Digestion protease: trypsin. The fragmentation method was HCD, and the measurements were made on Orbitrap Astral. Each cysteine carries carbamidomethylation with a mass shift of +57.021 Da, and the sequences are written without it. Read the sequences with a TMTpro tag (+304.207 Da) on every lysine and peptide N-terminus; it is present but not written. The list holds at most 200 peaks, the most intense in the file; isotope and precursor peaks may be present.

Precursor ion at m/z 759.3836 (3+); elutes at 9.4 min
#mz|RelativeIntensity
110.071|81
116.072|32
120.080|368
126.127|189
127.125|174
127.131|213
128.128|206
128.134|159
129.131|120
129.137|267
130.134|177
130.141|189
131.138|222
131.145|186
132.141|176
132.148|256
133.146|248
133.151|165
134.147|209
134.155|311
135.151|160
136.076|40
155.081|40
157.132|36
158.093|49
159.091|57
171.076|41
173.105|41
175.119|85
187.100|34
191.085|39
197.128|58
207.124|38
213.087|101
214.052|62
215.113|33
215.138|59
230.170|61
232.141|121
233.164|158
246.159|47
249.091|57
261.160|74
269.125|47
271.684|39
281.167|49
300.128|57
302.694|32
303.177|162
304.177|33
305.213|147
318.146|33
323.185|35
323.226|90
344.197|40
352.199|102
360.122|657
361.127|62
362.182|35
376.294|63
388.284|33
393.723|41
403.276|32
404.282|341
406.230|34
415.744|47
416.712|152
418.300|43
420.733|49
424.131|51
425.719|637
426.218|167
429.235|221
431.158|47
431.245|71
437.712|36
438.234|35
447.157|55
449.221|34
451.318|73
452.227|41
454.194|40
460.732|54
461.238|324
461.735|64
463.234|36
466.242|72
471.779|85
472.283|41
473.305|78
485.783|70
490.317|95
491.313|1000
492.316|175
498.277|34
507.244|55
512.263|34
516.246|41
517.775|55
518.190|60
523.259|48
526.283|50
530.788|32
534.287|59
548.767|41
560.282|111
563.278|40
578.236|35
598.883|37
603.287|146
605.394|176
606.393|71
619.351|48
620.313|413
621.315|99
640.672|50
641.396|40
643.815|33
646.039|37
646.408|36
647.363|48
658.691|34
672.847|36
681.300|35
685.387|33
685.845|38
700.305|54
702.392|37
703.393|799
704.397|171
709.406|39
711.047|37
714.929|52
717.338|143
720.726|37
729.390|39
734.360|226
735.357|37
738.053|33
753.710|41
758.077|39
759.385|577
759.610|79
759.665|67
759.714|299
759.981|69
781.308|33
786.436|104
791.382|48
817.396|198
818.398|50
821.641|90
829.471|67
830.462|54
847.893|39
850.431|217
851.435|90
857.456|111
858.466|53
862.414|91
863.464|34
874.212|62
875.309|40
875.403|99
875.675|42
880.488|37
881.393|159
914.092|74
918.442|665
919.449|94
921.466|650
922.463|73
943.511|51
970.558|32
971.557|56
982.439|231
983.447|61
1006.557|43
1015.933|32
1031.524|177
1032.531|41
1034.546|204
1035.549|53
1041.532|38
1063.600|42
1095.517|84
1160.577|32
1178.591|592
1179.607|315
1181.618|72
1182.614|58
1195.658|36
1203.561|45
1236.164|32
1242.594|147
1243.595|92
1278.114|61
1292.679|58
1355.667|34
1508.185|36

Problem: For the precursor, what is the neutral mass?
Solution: In daltons, 2275.129, from (m/z − 1.00728) × 3.

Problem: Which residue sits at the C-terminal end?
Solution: Arginine, i.e. R.

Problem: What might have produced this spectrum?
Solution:
* VSPDM[+15.9949]AIFITM[+15.9949]NPGYAGR | 0.99

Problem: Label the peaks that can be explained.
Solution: 175.119 y1, 232.141 y2, 303.177 y3, 466.242 y4, 523.259 y5, 620.313 y6, 734.360 y7, 881.393 y8, 982.439 y9, 1095.517 y10, 1242.594 y11, 1355.667 y12, 404.282 b1, 491.313 b2, 703.393 b4, 850.431 b5, 921.466 b6, 1034.546 b7, 1181.618 b8, 158.093 y1-NH3, 215.113 y2-NH3, 603.287 y6-NH3, 717.338 y7-NH3, 817.396 y8-CH4SO, 918.442 y9-CH4SO, 1031.524 y10-CH4SO, 1178.591 y11-CH4SO, 473.305 b2-H2O, 685.387 b4-H2O, 786.436 b5-CH4SO, 970.558 b7-CH4SO, 1006.557 a7, 738.053 parent-CH4SO 3+, 753.710 parent-NH3 3+, 759.385 parent 3+, 155.081 int. PG, 197.128 int. IT-H2O, 213.087 int. PD, 215.138 int. IT, 233.164 int. IF-CO, 249.091 int. TM[+15.9949], 261.160 int. IF, 269.125 int. NPG, 318.146 int. PGY, 360.122 int. PDM[+15.9949], 431.158 int. PDM[+15.9949]A, 120.080 imm(F), 136.076 imm(Y), 305.213 intact tag, 126.127 reporter, 127.125 reporter, 127.131 reporter, 128.128 reporter, 128.134 reporter, 129.131 reporter, 129.137 reporter, 130.134 reporter, 130.141 reporter, 131.138 reporter, 131.145 reporter, 132.141 reporter, 132.148 reporter, 133.146 reporter, 133.151 reporter, 134.147 reporter, 134.155 reporter, 135.151 reporter, 304.177 y3 M+1, 361.127 int. PDM[+15.9949] M+1, 492.316 b2 M+1, 621.315 y6 M+1, 704.397 b4 M+1, 735.357 y7 M+1, 759.714 parent 3+ M+1, 818.398 y8-CH4SO M+1, 851.435 b5 M+1, 919.449 y9-CH4SO M+1, 922.463 b6 M+1, 983.447 y9 M+1, 1032.531 y10-CH4SO M+1, 1035.549 b7 M+1, 1182.614 b8 M+1, 1243.595 y11 M+1

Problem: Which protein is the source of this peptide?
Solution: Cytoplasmic dynein 1 heavy chain 1 (DYNC1H1, Q14204), residues 2008 to 2025.

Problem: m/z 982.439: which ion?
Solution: mz=982.439; ion=y9; description=the last 9 residues (TMNPGYAGR), charge 1+

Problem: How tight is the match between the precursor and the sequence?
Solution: Error in ppm: -0.5 (calculated m/z 759.3840).